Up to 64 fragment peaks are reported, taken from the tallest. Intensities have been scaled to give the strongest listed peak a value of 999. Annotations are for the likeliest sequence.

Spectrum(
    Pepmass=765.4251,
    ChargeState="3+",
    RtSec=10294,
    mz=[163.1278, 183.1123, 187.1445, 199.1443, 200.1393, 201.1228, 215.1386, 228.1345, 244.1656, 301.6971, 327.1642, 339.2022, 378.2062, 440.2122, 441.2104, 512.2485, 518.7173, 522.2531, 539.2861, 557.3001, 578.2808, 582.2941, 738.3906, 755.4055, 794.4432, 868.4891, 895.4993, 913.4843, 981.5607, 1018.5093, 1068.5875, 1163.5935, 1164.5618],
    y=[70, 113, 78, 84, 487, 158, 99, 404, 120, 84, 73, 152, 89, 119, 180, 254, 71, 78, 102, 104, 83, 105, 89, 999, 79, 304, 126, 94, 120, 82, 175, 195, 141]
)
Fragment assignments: 244.1656 y2, 755.4055 y7, 378.2062 y7^2, 868.4891 y8, 228.1345 b2, 440.2122 b4-H2O, 539.2861 b5-H2O, 794.4432 b8-H2O, 200.1393 a2, 183.1123 int TV-H2O, 187.1445 int TL-CO, 201.1228 int TV, 215.1386 int TL, 327.1642 int PTQ, 441.2104 int PTQN, 512.2485 int PTQNA
Shortlist:
  NLETVIAATLEASLLPTQNAPK (prob. 90%)
Monoisotopic mass: 2293.2529 Da | Precursor mass error: +0.2 ppm | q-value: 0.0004 | Protein match: Phosphoenolpyruvate carboxylase (ppc, Q1LJQ3) | Position in protein: 743-764 | Organism: Cupriavidus metallidurans | Order taken from the database: N1-L2, E3-L14, P16-A20, P21-K22

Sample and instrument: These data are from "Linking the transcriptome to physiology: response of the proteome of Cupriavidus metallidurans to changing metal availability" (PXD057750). The sample originates from Cupriavidus metallidurans CH34. Sample conditions: medium: Tris-buffered mineral salt medium with sodium gluconate. The protease here was trypsin. Acquired on Orbitrap Exploris 480 with HCD.